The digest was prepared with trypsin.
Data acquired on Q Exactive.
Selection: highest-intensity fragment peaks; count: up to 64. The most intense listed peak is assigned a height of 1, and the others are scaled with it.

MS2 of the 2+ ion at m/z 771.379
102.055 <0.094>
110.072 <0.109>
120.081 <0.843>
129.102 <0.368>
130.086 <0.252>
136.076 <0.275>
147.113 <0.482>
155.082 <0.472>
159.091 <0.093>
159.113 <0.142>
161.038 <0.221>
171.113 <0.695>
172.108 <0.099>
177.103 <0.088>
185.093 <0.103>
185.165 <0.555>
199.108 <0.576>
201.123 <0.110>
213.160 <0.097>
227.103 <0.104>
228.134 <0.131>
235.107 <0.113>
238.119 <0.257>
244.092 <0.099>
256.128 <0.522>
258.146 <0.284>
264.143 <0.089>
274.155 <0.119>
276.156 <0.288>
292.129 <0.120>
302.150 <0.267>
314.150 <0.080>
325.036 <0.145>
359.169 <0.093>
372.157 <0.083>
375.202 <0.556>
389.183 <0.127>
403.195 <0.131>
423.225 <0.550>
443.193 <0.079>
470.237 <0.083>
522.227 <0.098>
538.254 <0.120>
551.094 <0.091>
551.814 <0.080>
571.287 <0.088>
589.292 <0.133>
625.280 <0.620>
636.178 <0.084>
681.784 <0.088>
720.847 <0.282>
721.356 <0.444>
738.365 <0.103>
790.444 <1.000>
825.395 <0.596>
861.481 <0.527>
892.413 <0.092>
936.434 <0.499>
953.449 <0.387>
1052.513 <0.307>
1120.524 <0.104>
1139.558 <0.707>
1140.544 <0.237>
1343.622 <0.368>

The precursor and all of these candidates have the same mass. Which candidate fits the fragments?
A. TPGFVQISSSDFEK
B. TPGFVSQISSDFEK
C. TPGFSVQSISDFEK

Final answer: C, TPGFSVQSISDFEK. The b and y ion matches total 11 for A, 14 for B and 16 for C.

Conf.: high
Peak identities:
m/z 102.055: E immonium
m/z 120.081: F immonium
m/z 129.102: y1-H2O
m/z 130.086: y1-NH3
m/z 147.113: y1
m/z 155.082: internal PG
m/z 171.113: a2
m/z 199.108: b2
m/z 201.123: internal SI
m/z 228.134: a3
m/z 235.107: internal FS
m/z 238.119: b3-H2O
m/z 256.128: b3
m/z 258.146: y2-H2O
m/z 276.156: y2
m/z 292.129: internal GFS
m/z 302.150: internal PGF
m/z 375.202: a4
m/z 389.183: internal PGFS
m/z 403.195: b4
m/z 423.225: y3
m/z 538.254: y4
m/z 571.287: b6-H2O
m/z 589.292: b6
m/z 625.280: y5
m/z 720.847: y13++
m/z 738.365: y6
m/z 825.395: y7
m/z 936.434: y8-NH3
m/z 953.449: y8
m/z 1052.513: y9
m/z 1139.558: y10
m/z 1343.622: y12